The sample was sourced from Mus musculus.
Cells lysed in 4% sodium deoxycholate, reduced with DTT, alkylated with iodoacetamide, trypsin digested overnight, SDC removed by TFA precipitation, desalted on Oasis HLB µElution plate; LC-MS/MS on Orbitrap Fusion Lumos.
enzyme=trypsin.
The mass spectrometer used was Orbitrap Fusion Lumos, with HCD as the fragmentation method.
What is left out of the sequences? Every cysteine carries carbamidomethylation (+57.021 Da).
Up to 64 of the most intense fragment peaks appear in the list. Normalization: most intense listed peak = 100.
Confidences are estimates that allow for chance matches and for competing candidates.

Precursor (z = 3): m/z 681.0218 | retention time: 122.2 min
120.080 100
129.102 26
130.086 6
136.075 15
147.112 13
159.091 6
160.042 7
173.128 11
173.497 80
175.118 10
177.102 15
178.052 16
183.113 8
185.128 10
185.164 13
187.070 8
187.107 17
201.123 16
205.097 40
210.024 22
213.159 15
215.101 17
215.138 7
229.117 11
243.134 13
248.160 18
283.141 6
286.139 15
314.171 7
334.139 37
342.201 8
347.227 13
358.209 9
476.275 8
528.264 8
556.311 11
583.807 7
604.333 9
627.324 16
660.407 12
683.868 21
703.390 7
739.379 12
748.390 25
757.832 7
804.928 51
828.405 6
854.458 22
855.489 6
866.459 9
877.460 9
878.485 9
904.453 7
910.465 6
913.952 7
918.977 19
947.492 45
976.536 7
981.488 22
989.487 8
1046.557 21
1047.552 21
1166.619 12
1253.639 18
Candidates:
1. FGEVLEISGKDYVQEVTK: 99%
Elemental formula: C92H145N21O31
Precursor mass error: +1.0 ppm
Organism: Mus musculus
Precursor neutral mass: 2040.044 Da
Labelled peaks: y(1) = 147.11 | y(2) = 248.16 | y(3) = 347.23 | y(4) = 476.28 | y(5) = 604.33 | y(6) = 703.39 | y(7) = 866.46 | y(8) = 981.49 | y(10) = 1166.62 | y(10)^2 = 583.81 | y(11) = 1253.64 | y(11)^2 = 627.32 | y(12)^2 = 683.87 | y(13)^2 = 748.39 | y(14)^2 = 804.93 | y(15)^2 = 854.46 | y(16)^2 = 918.98 | y(17)^2 = 947.49 | b(2) = 205.10 | b(3) = 334.14 | y(1)-H2O = 129.10 | y(1)-NH3 = 130.09 | y(13)-H2O^2 = 739.38 | y(16)-NH3^2 = 910.47 | a(2) = 177.10 | IS-CO internal = 173.13 | IS-H2O internal = 183.11 | VL-CO internal = 185.16 | GE internal = 187.07 | IS internal = 201.12 | VL internal = 213.16 | LE-CO internal = 215.14 | EV internal = 229.12 | LE internal = 243.13 | GEV internal = 286.14 | EVL internal = 342.20 | immonium F = 120.08 | immonium Y = 136.08